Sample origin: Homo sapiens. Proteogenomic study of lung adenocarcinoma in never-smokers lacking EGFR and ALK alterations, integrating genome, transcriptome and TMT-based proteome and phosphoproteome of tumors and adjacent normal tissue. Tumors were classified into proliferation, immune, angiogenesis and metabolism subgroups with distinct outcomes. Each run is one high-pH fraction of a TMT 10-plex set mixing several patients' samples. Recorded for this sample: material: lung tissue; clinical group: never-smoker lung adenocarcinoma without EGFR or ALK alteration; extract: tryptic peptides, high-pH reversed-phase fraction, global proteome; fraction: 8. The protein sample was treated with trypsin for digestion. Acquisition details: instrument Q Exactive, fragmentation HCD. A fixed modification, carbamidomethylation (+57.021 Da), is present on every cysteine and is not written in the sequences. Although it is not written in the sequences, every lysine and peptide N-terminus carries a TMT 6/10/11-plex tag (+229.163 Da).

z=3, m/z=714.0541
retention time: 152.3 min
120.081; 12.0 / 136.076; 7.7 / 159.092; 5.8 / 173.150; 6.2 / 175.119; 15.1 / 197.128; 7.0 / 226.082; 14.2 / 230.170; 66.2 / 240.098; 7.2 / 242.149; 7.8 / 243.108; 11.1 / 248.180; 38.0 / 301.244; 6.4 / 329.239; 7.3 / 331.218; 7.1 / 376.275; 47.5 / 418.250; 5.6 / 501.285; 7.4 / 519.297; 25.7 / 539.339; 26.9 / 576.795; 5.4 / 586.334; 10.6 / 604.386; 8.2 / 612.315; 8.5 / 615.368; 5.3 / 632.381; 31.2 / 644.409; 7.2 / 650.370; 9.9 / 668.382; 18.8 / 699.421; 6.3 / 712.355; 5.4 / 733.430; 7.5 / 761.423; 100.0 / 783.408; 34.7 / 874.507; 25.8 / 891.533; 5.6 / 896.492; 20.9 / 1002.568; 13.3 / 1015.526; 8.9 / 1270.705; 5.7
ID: TSTLELQNQLDEYK
Certainty: very strong, 99%
PTMs: only the fixed ones; Molecular formula: C88[13C]8H156N20[15N]2O32; Precursor error: -2.8 ppm; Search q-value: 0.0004; Protein match: Cingulin-like protein 1 (CGNL1, Q0VF96); Protein positions: 966-979; Measured neutral mass: 2139.140 Da; Order taken from the database: N8-Q9
Annotated peaks: [(376.275, "y1"), (539.339, "y2"), (668.382, "y3"), (783.408, "y4"), (896.492, "y5"), (331.218, "b1"), (418.250, "b2"), (519.297, "b3"), (632.381, "b4"), (761.423, "b5"), (874.507, "b6"), (1002.568, "b7"), (650.370, "y3-H2O"), (501.285, "b3-H2O"), (604.386, "a4"), (733.430, "a5"), (242.149, "internal LQ"), (243.108, "internal QN"), (136.076, "immonium Y"), (230.170, "tag ion")]